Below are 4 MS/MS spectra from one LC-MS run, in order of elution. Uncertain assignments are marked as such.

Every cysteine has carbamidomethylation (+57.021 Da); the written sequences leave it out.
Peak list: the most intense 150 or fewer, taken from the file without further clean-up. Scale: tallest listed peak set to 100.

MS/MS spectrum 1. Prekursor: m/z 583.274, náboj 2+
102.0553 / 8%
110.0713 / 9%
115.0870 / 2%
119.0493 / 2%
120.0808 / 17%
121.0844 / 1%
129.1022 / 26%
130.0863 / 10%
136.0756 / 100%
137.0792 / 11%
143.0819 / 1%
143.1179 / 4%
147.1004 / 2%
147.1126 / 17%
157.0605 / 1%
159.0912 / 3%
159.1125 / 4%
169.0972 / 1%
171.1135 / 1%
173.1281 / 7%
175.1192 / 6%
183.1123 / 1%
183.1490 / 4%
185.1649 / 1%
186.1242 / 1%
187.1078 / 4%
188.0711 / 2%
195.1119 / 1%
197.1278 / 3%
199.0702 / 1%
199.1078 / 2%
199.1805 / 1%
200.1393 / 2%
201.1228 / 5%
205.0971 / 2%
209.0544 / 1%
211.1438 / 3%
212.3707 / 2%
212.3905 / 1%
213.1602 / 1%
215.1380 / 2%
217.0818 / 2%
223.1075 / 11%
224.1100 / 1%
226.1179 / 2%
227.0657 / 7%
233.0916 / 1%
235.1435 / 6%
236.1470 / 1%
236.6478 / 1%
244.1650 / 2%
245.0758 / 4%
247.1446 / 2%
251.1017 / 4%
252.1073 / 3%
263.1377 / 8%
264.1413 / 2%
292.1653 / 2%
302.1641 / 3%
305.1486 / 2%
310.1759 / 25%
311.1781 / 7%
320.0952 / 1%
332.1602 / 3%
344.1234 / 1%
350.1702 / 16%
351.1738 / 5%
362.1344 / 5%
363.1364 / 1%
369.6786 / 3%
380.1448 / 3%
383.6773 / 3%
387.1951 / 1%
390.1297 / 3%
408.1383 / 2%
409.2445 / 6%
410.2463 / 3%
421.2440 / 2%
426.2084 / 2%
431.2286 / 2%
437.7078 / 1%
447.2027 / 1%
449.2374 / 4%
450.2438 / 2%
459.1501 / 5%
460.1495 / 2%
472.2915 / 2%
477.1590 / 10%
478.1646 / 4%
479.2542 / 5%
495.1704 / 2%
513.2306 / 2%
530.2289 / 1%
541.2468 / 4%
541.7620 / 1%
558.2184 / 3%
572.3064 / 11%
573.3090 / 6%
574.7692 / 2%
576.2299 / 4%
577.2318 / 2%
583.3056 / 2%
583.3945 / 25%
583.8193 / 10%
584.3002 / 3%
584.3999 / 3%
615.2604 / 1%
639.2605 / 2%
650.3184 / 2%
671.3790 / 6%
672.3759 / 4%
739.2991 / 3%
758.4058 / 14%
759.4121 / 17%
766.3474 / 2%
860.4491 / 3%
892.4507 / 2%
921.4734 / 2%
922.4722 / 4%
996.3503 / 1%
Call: (fo)-ESYSVYVYK, low or ES(fo)YSVYVYK, very low
These differ only in where the modification sits.
Neutral mass: 1164.533 Da
What each peak is for the first candidate: immonium Y at 136.0756; y1-H2O at 129.1022; y2 at 310.1759; y1 at 147.1126; internal YSV at 350.1702; y6 at 758.4058; y4 at 572.3064; immonium Y isotope at 137.0792; internal SY-CO at 223.1075; y1-NH3 at 130.0863; b4-H2O at 477.1590; internal VY at 263.1377; immonium E at 102.0553; y2 isotope at 311.1781; b2-H2O at 227.0657; y4 isotope at 573.3090; internal VY-CO at 235.1435; y5 at 671.3790; y3 at 409.2445; internal YSV isotope at 351.1738; internal SV-CO at 159.1125; b4-H2O isotope at 478.1646; internal SV at 187.1078; internal SVYV at 449.2374; b5-H2O at 576.2299; b2 at 245.0758; internal SY at 251.1017; b6-H2O at 739.2991; internal YSV-H2O at 332.1602; y3 isotope at 410.2463; b3-H2O at 390.1297; a3 at 380.1448; internal SVYV isotope at 450.2438; internal YSVY at 513.2306; internal VY isotope at 264.1413; y2-H2O at 292.1653; a2 at 217.0818; b3 at 408.1383; b4 at 495.1704; b5-H2O isotope at 577.2318; y7 at 921.4734; internal SY-CO isotope at 224.1100; internal SY-H2O at 233.0916; internal VY-CO isotope at 236.1470; internal SV-H2O at 169.0972

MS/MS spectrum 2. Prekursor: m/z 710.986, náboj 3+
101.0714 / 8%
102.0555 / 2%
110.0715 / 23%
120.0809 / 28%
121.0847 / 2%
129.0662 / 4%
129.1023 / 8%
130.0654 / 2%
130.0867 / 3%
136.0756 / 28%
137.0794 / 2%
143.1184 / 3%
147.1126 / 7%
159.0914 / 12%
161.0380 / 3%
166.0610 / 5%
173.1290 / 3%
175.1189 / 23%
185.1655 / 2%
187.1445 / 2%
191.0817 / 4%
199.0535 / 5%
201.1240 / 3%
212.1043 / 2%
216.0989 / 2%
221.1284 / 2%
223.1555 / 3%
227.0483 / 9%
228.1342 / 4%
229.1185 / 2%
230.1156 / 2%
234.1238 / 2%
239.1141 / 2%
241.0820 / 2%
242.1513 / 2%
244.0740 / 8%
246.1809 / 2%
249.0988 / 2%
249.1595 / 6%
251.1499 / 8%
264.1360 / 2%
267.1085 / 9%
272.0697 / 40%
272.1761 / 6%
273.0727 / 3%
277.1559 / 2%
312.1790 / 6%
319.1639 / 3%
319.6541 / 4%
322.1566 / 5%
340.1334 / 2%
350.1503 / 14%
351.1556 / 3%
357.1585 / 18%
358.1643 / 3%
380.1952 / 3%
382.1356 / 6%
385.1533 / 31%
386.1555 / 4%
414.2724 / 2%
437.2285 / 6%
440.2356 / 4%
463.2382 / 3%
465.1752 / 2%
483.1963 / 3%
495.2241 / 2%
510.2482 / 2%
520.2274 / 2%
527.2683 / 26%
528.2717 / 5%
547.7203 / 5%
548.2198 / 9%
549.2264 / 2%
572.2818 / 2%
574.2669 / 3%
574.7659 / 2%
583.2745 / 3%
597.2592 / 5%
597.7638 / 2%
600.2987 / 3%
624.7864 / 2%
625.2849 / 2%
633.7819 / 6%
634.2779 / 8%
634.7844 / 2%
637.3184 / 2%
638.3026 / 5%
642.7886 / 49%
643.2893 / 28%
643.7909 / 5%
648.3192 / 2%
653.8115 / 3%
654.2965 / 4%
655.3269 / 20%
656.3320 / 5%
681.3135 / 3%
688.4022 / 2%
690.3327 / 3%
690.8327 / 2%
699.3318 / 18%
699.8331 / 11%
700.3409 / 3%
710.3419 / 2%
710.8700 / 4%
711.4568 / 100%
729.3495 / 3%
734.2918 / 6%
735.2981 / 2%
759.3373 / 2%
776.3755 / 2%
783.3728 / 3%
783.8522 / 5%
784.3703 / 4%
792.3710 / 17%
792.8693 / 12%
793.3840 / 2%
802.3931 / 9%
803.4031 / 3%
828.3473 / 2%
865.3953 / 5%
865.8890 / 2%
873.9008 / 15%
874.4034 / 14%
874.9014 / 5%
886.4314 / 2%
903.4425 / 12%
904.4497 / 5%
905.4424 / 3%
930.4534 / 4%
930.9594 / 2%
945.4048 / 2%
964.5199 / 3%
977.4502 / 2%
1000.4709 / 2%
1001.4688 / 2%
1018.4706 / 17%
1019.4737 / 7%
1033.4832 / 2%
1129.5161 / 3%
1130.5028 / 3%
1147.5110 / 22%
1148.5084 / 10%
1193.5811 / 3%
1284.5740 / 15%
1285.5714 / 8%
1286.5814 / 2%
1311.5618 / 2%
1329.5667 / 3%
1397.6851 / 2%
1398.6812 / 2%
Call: CQ(-nh3)IYWIHEDTFQSQHR, fairly high
Mods: ammonia loss on Q2 | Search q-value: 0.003 | Species: Mus musculus | Neutral mass: 2129.936 Da
What each peak is: y10²⁺ at 642.7886; b2 at 272.0697; b3 at 385.1533; immonium Y at 136.0756; y10²⁺ isotope at 643.2893; immonium F at 120.0809; y4 at 527.2683; immonium H at 110.0715; y1 at 175.1189; y9 at 1147.5110; y5 at 655.3269; a3 at 357.1585; y11²⁺ at 699.3318; y12²⁺ at 792.3710; y8 at 1018.4706; y13²⁺ at 873.9008; y10 at 1284.5740; y13²⁺ isotope at 874.4034; internal YW at 350.1503; y7 at 903.4425; immonium W at 159.0914; y12²⁺ isotope at 792.8693; y11²⁺ isotope at 699.8331; y9 isotope at 1148.5084; internal HE at 267.1085; y6 at 802.3931; b4 at 548.2198; a2 at 244.0740; y10 isotope at 1285.5714; internal IH at 251.1499; immonium Q at 101.0714; y10-NH3²⁺ at 634.2779; y8 isotope at 1019.4737; y2 at 312.1790; y10-H2O²⁺ at 633.7819; internal WIH at 437.2285; internal HED at 382.1356; internal IY-CO at 249.1595; b5 at 734.2918; y4 isotope at 528.2717; internal YW-CO at 322.1566; y13-NH3²⁺ at 865.3953; y7 isotope at 904.4497; y13²⁺ 2nd isotope at 874.9014; y5-NH3 at 638.3026; y10²⁺ 2nd isotope at 643.7909; y12-NH3²⁺ at 783.8522; y5 isotope at 656.3320; y14²⁺ at 930.4534; b3 isotope at 386.1555; y5-NH3²⁺ at 319.6541; y3 at 440.2356; internal Q(-nh3)IYW at 574.2669; y12-H2O²⁺ at 783.3728; internal IHE at 380.1952; b2 isotope at 273.0727; b10 at 1329.5667; a3 isotope at 358.1643; y11²⁺ 2nd isotope at 700.3409; internal IH-CO at 223.1555; y11-H2O²⁺ at 690.3327; internal YW isotope at 351.1556; y6 isotope at 803.4031; y5-H2O²⁺ at 319.1639; y14²⁺ isotope at 930.9594; internal HE-H2O at 249.0988; internal HE-CO at 239.1141; y11-H2O²⁺ isotope at 690.8327; b4 isotope at 549.2264; immonium E at 102.0555; y10-NH3²⁺ isotope at 634.7844; internal IY at 277.1559; immonium F isotope at 121.0847; immonium Y isotope at 137.0794; y10 2nd isotope at 1286.5814; y15-NH3²⁺ at 977.4502; y4²⁺ at 264.1360; internal QS at 216.0989; b5 isotope at 735.2981; y5-H2O at 637.3184

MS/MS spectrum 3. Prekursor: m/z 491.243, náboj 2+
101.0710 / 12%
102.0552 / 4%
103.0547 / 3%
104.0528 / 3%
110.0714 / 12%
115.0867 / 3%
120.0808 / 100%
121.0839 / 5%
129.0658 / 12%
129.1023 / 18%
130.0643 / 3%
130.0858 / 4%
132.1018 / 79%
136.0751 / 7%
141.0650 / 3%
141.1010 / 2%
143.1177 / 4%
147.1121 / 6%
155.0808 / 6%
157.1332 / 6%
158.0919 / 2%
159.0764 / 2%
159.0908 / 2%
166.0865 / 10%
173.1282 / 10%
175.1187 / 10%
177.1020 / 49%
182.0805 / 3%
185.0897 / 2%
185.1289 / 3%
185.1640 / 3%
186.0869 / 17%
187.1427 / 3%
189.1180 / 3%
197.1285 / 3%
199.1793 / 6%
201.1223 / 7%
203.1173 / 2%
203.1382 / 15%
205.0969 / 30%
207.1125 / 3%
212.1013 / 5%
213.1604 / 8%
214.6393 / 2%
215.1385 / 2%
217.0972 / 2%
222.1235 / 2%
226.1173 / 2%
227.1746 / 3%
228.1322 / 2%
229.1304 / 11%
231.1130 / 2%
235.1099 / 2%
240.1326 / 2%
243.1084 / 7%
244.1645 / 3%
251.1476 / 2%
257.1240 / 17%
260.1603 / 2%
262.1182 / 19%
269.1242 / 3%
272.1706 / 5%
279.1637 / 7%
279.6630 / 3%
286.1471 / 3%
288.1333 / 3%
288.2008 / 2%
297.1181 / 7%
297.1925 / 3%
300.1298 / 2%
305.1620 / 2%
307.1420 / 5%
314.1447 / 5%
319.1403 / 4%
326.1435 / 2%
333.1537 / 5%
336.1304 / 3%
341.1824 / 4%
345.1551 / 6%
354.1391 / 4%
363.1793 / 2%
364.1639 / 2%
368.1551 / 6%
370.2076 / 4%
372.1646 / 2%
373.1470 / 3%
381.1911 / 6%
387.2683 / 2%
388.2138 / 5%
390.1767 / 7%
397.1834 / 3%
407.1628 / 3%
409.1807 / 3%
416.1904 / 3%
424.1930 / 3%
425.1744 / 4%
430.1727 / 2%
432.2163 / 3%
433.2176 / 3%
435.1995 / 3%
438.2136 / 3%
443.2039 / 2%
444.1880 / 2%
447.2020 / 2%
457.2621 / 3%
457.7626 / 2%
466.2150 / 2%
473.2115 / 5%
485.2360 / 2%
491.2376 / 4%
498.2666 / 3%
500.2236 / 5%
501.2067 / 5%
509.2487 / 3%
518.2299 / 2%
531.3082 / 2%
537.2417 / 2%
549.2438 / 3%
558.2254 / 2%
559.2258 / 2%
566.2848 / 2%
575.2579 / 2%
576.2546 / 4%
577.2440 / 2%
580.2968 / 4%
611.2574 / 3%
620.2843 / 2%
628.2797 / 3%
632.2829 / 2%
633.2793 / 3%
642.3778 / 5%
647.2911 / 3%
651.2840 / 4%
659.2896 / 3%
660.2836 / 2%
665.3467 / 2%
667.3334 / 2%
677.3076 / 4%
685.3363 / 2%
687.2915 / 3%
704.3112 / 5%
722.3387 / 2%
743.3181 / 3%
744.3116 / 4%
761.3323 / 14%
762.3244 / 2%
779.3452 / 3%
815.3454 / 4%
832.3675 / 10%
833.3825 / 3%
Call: GFGFGQGAGAL, high
Mods: none | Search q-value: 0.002 | Species: Mus musculus | Neutral mass: 980.471 Da | Specificity: one end was not made by the enzyme
What each peak is: immonium F at 120.0808; y1 at 132.1018; a2 at 177.1020; b2 at 205.0969; b3 at 262.1182; internal QGA at 257.1240; internal GQ at 186.0869; y2 at 203.1382; b9-H2O at 761.3323; internal GA at 129.0658; immonium Q at 101.0710; b10-H2O at 832.3675; internal GQG at 243.1084; internal GFGQ at 390.1767; a4 at 381.1911; y5 at 388.2138; b8-H2O at 704.3112; immonium F isotope at 121.0839; internal FGQ at 333.1537; internal GQGA at 314.1447; b6-H2O at 576.2546; parent²⁺ at 491.2376; b7 at 651.2840; b9 at 779.3452; b7-H2O at 633.2793; b4 at 409.1807; y2-H2O at 185.1289; b9-NH3 at 762.3244; y3 at 260.1603; b6-NH3 at 577.2440; internal GQ-CO at 158.0919

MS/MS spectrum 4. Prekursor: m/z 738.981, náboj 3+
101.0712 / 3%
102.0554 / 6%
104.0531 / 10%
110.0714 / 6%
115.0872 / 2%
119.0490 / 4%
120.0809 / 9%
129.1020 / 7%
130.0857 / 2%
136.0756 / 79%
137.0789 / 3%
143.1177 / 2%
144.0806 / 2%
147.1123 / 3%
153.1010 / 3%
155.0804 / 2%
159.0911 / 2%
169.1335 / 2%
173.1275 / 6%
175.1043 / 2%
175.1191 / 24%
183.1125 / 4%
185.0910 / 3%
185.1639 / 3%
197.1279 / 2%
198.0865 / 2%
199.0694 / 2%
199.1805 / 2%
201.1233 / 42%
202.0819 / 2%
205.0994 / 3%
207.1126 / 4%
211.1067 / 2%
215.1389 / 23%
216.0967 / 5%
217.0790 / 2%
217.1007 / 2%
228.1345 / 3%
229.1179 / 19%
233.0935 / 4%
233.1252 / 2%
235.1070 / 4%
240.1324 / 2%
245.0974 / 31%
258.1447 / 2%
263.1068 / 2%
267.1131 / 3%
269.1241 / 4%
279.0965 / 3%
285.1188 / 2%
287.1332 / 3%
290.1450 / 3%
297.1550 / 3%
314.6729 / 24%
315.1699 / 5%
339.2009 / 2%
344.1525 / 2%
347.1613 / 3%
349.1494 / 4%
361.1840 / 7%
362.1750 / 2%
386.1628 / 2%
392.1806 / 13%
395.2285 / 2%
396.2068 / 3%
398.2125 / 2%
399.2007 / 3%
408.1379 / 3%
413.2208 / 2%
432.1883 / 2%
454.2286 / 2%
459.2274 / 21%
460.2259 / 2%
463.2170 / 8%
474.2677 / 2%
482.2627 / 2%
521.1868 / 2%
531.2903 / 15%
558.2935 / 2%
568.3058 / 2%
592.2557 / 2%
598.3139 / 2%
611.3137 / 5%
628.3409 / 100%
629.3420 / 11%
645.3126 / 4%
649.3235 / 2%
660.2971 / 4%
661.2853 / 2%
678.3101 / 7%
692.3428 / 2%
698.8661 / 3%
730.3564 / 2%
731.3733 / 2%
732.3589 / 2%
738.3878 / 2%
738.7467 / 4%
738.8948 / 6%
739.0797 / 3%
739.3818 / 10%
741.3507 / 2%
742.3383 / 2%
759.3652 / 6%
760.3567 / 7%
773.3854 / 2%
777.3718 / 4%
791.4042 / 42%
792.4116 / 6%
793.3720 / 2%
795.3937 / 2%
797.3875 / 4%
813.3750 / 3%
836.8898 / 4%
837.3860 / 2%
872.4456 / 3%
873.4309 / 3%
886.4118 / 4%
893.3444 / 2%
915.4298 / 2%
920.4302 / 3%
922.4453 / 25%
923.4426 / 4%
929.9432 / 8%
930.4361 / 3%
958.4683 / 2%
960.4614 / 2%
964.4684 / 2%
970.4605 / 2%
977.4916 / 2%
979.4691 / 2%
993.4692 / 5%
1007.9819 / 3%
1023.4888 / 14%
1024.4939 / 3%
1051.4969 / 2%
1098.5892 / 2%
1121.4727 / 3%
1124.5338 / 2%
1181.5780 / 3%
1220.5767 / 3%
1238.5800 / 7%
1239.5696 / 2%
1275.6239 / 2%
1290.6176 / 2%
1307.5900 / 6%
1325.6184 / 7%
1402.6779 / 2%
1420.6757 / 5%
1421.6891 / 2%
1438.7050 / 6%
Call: VTFDEEN(deam)GLDEYDEVPM(ox)PV, low
Neutral mass: 2213.921 Da
What each peak is: immonium Y at 136.0756; b2 at 201.1233; y2 at 215.1389; y4 at 459.2274; immonium M at 104.0531; immonium F at 120.0809; b4 at 463.2170; immonium E at 102.0554; a2 at 173.1275; b2-H2O at 183.1125; internal DEY at 408.1379; immonium Y isotope at 137.0789; b10 at 1121.4727; y3 at 362.1750; b5 at 592.2557; b8 at 893.3444; y2-H2O at 197.1279; y5 at 558.2935; y4-CH4SO at 395.2285; internal FDEE at 521.1868

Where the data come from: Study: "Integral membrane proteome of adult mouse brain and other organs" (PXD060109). Sample source (organism): Mus musculus. Recorded for this sample: genotype: wild type; material: spleen; extract: integral membrane fraction (carbonate-extracted); time: adult. The digest was prepared with trypsin.